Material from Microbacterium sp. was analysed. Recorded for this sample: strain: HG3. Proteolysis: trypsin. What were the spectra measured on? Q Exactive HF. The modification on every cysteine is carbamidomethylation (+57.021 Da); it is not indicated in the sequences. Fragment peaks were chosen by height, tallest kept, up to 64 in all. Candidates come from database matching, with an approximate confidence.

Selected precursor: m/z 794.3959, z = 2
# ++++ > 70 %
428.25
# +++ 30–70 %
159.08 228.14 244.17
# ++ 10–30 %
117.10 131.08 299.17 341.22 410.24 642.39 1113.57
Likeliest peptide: SATGSADEQVTIPSPK
Est. probability: 0.90
Formula: C66H110N18O27 | Calculated monoisotopic mass: 1586.7788 Da | Intensity explained: 87% | Cleavages seen: 5 of 15
Fragment annotation: 428.25 is y4, 244.17 is y2, 228.14 is QV internal, 159.08 is b2, 410.24 is y4-H2O, 1113.57 is y10, 642.39 is y6, 131.08 is a2